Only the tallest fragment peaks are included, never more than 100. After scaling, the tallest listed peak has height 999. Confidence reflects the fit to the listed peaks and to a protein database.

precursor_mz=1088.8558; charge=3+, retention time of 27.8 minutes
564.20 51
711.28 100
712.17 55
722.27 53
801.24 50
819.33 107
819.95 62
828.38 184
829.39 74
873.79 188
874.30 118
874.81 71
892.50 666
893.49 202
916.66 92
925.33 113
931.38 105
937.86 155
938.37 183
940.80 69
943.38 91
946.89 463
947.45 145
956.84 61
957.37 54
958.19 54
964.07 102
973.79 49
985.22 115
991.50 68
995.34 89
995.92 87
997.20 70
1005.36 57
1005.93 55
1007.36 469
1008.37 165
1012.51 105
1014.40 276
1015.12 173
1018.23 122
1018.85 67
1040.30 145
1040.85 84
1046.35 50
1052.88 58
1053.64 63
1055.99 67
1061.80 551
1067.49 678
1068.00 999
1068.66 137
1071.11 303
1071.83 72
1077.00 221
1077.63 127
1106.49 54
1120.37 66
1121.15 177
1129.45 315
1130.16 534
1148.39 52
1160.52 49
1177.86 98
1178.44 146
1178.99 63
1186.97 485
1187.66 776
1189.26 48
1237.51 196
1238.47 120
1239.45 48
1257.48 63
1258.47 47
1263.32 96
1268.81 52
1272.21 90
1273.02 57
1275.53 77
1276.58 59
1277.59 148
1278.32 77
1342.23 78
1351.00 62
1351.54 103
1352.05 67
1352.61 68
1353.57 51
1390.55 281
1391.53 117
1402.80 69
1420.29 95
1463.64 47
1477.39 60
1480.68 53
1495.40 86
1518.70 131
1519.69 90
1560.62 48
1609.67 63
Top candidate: VLVDHFGYTKDDKHEQDMVN[Deamidated]GIM[Oxidation]LSVEK (0.98)
Mods: deamidation on N20 and oxidation on M23 | Elemental formula: C142H222N36O48S2 | Calculated monoisotopic mass: 3263.5479 Da | Precursor error: -0.7 ppm | Intensity explained: 46% | Backbone bonds with an ion: 20 of 27 | Protein: Apolipoprotein B-100 (APOB, P04114) | Position in protein: 733-760
Explained peaks:
* 564.20 = b5
* 711.28 = b6
* 712.17 = b6 isotope
* 722.27 = y6
* 819.33 = b14-H2O++
* 828.38 = b14++
* 873.79 = y15++
* 892.50 = y8
* 893.49 = y8 isotope
* 931.38 = b8
* 938.37 = y16++
* 946.89 = y24+++
* 956.84 = b16++
* 985.22 = y25+++
* 995.34 = y17++
* 1007.36 = y9
* 1008.37 = y9 isotope
* 1014.40 = b17++ or b9-H2O
* 1018.23 = y26+++
* 1040.30 = b27+++
* 1052.88 = y18++
* 1071.11 = b18-H2O++
* 1106.49 = y10
* 1129.45 = b19++
* 1160.52 = b10
* 1186.97 = b20++
* 1237.51 = y11
* 1238.47 = y11 isotope
* 1257.48 = b11-H2O
* 1272.21 = b22++
* 1275.53 = b11
* 1276.58 = b11 isotope
* 1277.59 = y22++
* 1351.54 = y23++
* 1390.55 = b12
* 1391.53 = b12 isotope
* 1463.64 = y13-NH3
* 1480.68 = y13
* 1495.40 = b26++
* 1518.70 = b13
* 1519.69 = b13 isotope
* 1609.67 = y14

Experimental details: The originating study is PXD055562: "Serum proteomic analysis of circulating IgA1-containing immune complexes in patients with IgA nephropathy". Sampled organism(s): Homo sapiens. Sample details: material: blood serum; extract: IgA1 immune complex fraction. Enzymatic digestion was performed using trypsin. Source instrument: LTQ Orbitrap Velos. Fragment m/z values are accurate only to about 0.5.